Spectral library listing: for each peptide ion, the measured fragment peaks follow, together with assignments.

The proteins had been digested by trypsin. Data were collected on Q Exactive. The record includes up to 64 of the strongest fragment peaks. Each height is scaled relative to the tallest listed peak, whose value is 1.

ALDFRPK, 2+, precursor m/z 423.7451
101.071 0.20,
102.055 0.16,
110.072 0.02,
112.087 0.01 R-NH3 immonium,
115.087 0.03,
120.081 0.09 F immonium,
129.066 0.21,
129.102 0.09 y1-H2O,
130.086 0.04 y1-NH3,
145.097 0.01,
147.112 0.03 y1,
157.134 0.89 a2,
166.061 0.02,
169.096 0.01,
172.108 0.06,
173.092 0.02,
175.119 0.19,
183.113 0.03,
185.129 0.18 b2,
201.088 0.01,
201.123 0.04 LD-CO internal,
219.149 0.02,
226.155 0.01 y2-H2O,
229.119 0.05 LD internal,
231.113 0.03,
235.116 0.06,
244.167 0.08 y2,
246.157 0.03,
249.124 0.05,
258.109 0.09,
260.197 0.01,
274.170 0.03 y4++,
277.118 0.04,
283.175 0.01,
287.150 0.06,
300.155 0.02 b3,
304.178 0.06 FR internal,
325.200 0.01,
326.182 0.13,
331.684 0.01 y5++,
343.209 0.45,
359.171 0.02,
375.236 0.02,
388.226 0.09 y6++,
400.267 0.05 y3,
419.203 0.11 DFR internal,
419.249 0.05,
442.277 0.21,
497.320 0.05,
498.322 0.06,
530.304 0.04 y4-NH3,
534.266 0.11,
547.335 0.69 y4,
589.345 0.38,
597.265 0.01,
611.405 0.05,
644.349 0.02 y5-H2O,
645.335 0.09 y5-NH3,
662.362 1.00 y5,
689.387 0.01,
700.371 0.06 b6,
718.387 0.15,
729.273 0.01,
775.446 0.08 y6
Confidence: 0.99

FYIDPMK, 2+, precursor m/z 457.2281
101.071 0.01,
103.055 0.01,
110.071 0.07,
115.087 0.01,
120.081 1.00 F immonium,
129.102 0.11 y1-H2O,
130.086 0.05 y1-NH3,
136.076 0.25 Y immonium,
147.113 0.12 y1,
153.103 0.02,
159.092 0.02,
169.098 0.02,
173.095 0.02,
173.128 0.03,
175.119 0.08,
185.165 0.05,
191.117 0.08,
201.105 0.02,
201.124 0.02,
211.144 0.02,
215.139 0.02,
219.113 0.03,
219.148 0.02,
240.135 0.01,
244.165 0.02,
260.196 0.02,
267.109 0.02,
278.155 0.03 y2,
283.143 0.17 a2,
311.139 0.02 b2,
317.220 0.06,
375.204 0.28 y3,
430.303 0.03,
435.221 0.02,
436.222 0.05,
449.290 0.02,
490.233 0.03 y4,
603.319 0.09 y5,
615.380 0.03,
672.426 0.02,
694.418 0.09,
714.448 0.02,
765.454 0.05,
766.378 0.03 y6,
801.475 0.05
Confidence: 0.99